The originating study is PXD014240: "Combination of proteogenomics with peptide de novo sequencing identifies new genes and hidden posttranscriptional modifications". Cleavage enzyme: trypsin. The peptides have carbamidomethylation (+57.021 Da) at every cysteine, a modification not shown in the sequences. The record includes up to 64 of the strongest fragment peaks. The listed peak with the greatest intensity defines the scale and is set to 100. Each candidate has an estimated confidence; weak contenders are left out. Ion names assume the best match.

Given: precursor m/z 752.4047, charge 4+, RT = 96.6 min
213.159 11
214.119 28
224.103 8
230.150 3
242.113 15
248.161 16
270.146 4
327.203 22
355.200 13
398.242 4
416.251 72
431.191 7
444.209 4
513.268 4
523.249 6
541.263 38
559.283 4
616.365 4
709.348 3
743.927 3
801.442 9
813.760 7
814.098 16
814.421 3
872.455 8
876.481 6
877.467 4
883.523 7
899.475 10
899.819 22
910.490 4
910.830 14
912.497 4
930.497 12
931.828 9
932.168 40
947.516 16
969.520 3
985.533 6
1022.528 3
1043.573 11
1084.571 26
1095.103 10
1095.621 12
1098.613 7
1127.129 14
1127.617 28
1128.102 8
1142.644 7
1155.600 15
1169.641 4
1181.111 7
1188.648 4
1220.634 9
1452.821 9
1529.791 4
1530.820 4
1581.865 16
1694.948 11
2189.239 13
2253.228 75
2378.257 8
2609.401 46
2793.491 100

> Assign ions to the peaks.
248.16 [y2 +TK]; 416.25 [y4 +PA]; 616.37 [y6 +SI]; 876.48 [y8 +M[Oxidation]L]; 947.52 [y9 +A]; 1084.57 [y10 +H]; 1155.60 [y11 +A]; 1452.82 [y14 +ALL]; 1581.87 [y15 +E]; 1694.95 [y16 +L]; 2253.23 [y21]; 1127.13 [y21²⁺]; 813.76 [y23³⁺ +GE]; 2609.40 [y25 +GL]; 899.48 [y26³⁺ +S]; 2793.49 [y27 +P]; 931.83 [y27³⁺]; 214.12 [b2 +NV]; 230.15 [y2-H2O]; 398.24 [y4-H2O]; 883.52 [y9-CH4SO]; 930.50 [y9-NH3]; 2189.24 [y21-CH4SO]; 224.10 [PSG-H2O internal]; 242.11 [PSG internal]; 270.15 [PAT internal]; 355.20 [PSGL internal]; 431.19 [PAFD internal]; 541.26 [PSGLGE internal]; 559.28 [PAFDK internal]; 814.10 [y23³⁺ M+1]

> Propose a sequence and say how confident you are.
1) NVPSGLGEPAFDKLEALLAHAM[Oxidation]LSIPATK [99%]

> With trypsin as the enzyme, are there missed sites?
The enzyme failed to cut after K13, giving a count of 1.